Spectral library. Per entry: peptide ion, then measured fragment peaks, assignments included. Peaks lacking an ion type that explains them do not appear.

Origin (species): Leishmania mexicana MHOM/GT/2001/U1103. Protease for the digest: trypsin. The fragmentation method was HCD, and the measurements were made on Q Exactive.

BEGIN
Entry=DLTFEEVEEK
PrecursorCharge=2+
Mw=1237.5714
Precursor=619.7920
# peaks
201.123  100.0 (a2)
211.108  2.1 (b2-H2O)
221.128  26.1 (internal TF-CO)
229.118  25.4 (b2)
231.113  2.2 (internal TF-H2O)
241.082  4.9 (internal EE-H2O)
249.123  15.5 (internal TF)
258.145  14.3 (y2-H2O)
259.091  14.1 (internal EE)
276.155  15.2 (y2)
277.119  9.7 (internal FE)
312.155  13.6 (b3-H2O)
330.165  6.4 (b3)
340.149  5.4 (internal EEV-H2O)
358.161  9.6 (internal EEV)
360.155  3.0 (internal TFE-H2O)
378.168  5.4 (internal TFE)
387.187  21.7 (y3-H2O)
405.198  11.1 (y3)
406.160  11.6 (internal FEE)
459.218  1.1 (b4-H2O)
477.233  1.6 (b4)
487.202  3.4 (internal EEVE)
504.266  11.7 (y4)
507.207  7.2 (internal TFEE)
588.262  3.2 (b5-H2O)
606.280  1.9 (b5)
615.299  4.0 (y5-H2O)
633.309  10.8 (y5)
717.307  2.9 (b6-H2O)
744.341  7.2 (y6-H2O)
762.351  19.9 (y6)
909.419  15.0 (y7)
992.465  1.1 (y8-H2O)
1010.469  10.9 (y8)
END
Probability correct: 0.99

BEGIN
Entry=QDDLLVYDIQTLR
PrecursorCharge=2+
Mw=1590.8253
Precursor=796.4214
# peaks
185.165  4.8 (internal LV-CO)
187.144  3.5 (internal TL-CO)
197.128  1.9 (internal TL-H2O)
199.181  4.5 (internal LL-CO)
201.124  10.7 (internal DL-CO)
213.160  5.0 (internal LV)
215.139  4.5 (internal TL)
216.098  5.3 (a2)
226.082  8.9 (b2-H2O)
227.066  16.0 (b2-NH3)
227.175  4.2 (internal LL)
229.118  6.2 (internal DL)
231.062  3.2 (internal DD)
242.149  9.1 (internal IQ)
244.093  15.4 (b2)
271.177  5.2 (y2-NH3)
279.098  4.9 (internal YD)
288.203  5.5 (y2)
341.109  47.6 (b3-H2O)
342.091  30.6 (b3-NH3)
342.203  5.3 (internal DLL)
344.145  12.8 (internal DDL)
357.177  4.3 (internal DIQ)
359.119  54.2 (b3)
372.224  5.8 (y3-NH3)
378.167  8.6 (internal VYD)
389.250  5.9 (y3)
392.180  4.4 (internal YDI)
444.207  7.7 (a4)
454.192  23.9 (b4-H2O)
455.178  21.3 (b4-NH3)
457.227  7.9 (internal DDLL)
472.203  17.2 (b4)
491.249  5.4 (internal LVYD)
500.284  5.5 (y4-NH3)
517.310  10.7 (y4)
567.278  10.6 (b5-H2O)
568.265  4.0 (b5-NH3)
613.363  1.9 (y5-NH3)
630.393  87.1 (y5)
666.343  3.4 (b6-H2O)
745.421  28.7 (y6)
908.483  100.0 (y7)
1007.551  91.0 (y8)
1103.609  1.9 (y9-NH3)
1120.636  53.5 (y9)
1233.726  10.9 (y10)
1348.746  11.6 (y11)
1463.759  4.2 (y12)
1464.771  4.8 (y12 M+1)
END
Probability correct: 0.99

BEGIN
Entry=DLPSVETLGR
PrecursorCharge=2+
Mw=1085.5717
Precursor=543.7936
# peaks
185.092  24.0 (internal PS)
187.107  2.3 (internal SV)
197.128  1.6 (internal TL-H2O)
201.123  65.4 (a2)
215.115  2.8 (y2-NH3)
215.138  5.3 (internal TL)
229.118  7.9 (b2)
232.140  3.2 (y2)
266.149  10.1 (internal PSV-H2O)
284.161  5.9 (internal PSV)
345.223  7.3 (y3)
413.201  6.7 (b4)
429.736  7.9 (y8^2)
446.273  26.8 (y4)
557.302  8.5 (y5-H2O)
575.313  42.9 (y5)
674.384  51.7 (y6)
743.402  5.9 (y7-H2O)
761.415  100.0 (y7)
840.465  3.2 (y8-H2O)
858.468  63.5 (y8)
END
Probability correct: 0.99

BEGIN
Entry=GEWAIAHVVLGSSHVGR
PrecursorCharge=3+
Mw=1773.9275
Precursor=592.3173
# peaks
187.072  17.3 (b2)
322.185  12.6 (internal IAH)
324.166  16.4 (internal SHV)
331.208  14.1 (y3)
373.151  11.6 (b3)
407.236  12.3 (internal AHVV)
555.297  11.7 (y5)
699.352  67.5 (y7)
812.434  40.8 (y8)
911.506  100.0 (y9)
1010.567  61.3 (y10)
END
Probability correct: 0.99

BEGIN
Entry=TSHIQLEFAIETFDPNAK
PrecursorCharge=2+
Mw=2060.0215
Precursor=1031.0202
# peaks
184.108  3.4 (internal PN-CO)
185.128  2.2 (internal AI)
200.139  2.4 (y2-H2O)
212.103  21.6 (internal PN)
213.087  2.9 (internal DP)
218.150  13.7 (y2)
223.155  13.5 (internal HI-CO)
225.098  4.6 (internal SH)
242.150  6.9 (internal IQ)
243.133  5.7 (internal LE)
251.150  12.8 (internal HI)
263.102  2.0 (internal FD)
277.117  2.6 (internal EF)
283.140  16.6 (internal PNA)
308.135  34.4 (b3-H2O)
315.166  7.0 (y3-NH3)
326.145  85.8 (b3)
332.193  11.3 (y3)
338.180  2.7 (internal SHI)
364.149  2.4 (internal TFD)
371.192  2.7 (internal QLE)
379.208  5.3 (internal HIQ)
390.203  2.5 (internal LEF)
398.165  1.3 (internal DPNA)
411.235  12.8 (y4-H2O)
412.219  13.3 (y4-NH3)
421.220  2.7 (b4-H2O)
429.245  100.0 (y4)
439.229  23.3 (b4)
461.240  5.8 (internal LEFA)
466.240  2.7 (internal SHIQ)
493.195  2.0 (internal ETFD)
518.257  2.2 (internal QLEF)
526.263  2.5 (y5-H2O)
539.294  4.1 (a5)
544.273  11.4 (y5)
549.277  3.4 (b5-H2O)
550.270  2.7 (b5-NH3)
562.286  2.5 (b10-NH3^2)
567.289  22.0 (b5)
652.376  2.7 (a6)
662.358  2.9 (b6-H2O)
680.371  9.3 (b6)
691.345  6.1 (y6)
792.390  10.9 (y7)
809.410  10.6 (b7)
921.434  8.0 (y8)
928.482  2.3 (a8)
956.480  7.8 (b8)
1009.499  2.5 (b9-H2O)
1027.522  9.1 (b9)
1034.508  4.1 (y9)
1105.536  4.6 (y10)
1140.599  3.4 (b10)
1252.632  5.0 (y11)
1269.650  2.2 (b11)
1381.664  3.8 (y12)
1494.742  2.9 (y13)
1605.787  3.8 (y14-NH3)
1622.799  2.1 (y14)
1623.798  3.2 (y14 M+1)
END
Probability correct: 0.99

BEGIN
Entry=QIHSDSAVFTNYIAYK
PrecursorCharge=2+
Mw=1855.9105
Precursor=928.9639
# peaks
214.154  41.9 (a2)
216.098  20.6 (internal TN)
224.139  25.1 (b2-H2O)
225.098  40.7 (internal HS)
242.149  6.2 (b2)
250.118  10.3 (internal NY-CO)
251.150  9.0 (internal IH)
278.114  17.6 (internal NY)
310.176  100.0 (y2)
340.125  23.3 (internal HSD)
348.192  16.6 (internal VFT)
361.199  32.3 (b3-H2O)
362.179  33.7 (b3-NH3)
363.166  19.7 (internal FTN)
379.160  15.7 (internal TNY)
379.208  43.1 (b3)
381.213  99.5 (y3)
391.198  7.9 (internal NYI)
427.155  8.5 (internal HSDS)
449.215  19.1 (b4-NH3)
462.236  6.9 (internal VFTN)
492.248  6.0 (internal TNYI)
494.294  35.0 (y4)
535.260  8.3 (b10-NH3^2)
563.258  6.4 (b5-H2O)
564.239  31.3 (b5-NH3)
650.290  6.2 (b6-H2O)
651.276  8.9 (b6-NH3)
657.365  8.9 (y5)
668.296  6.1 (b6)
673.806  6.6 (b12-NH3^2)
674.306  7.3 (b12-NH3^2 M+1)
721.323  23.3 (b7-H2O)
722.317  37.4 (b7-NH3)
739.340  25.7 (b7)
771.401  7.0 (y6)
820.395  33.4 (b8-H2O)
821.385  56.7 (b8-NH3)
838.406  42.5 (b8)
872.446  18.2 (y7)
967.453  8.9 (b9-H2O)
968.440  23.5 (b9-NH3)
985.479  9.7 (b9)
1019.519  27.1 (y8)
1068.512  9.0 (b10-H2O)
1182.549  10.4 (b11-H2O)
1183.543  22.8 (b11-NH3)
1189.623  6.1 (y10)
1345.635  7.6 (b12-H2O)
1346.618  10.3 (b12-NH3)
1363.636  6.9 (b12)
1460.728  6.3 (y13-H2O)
1478.698  8.6 (y13)
1615.777  6.6 (y14)
END
Probability correct: 0.99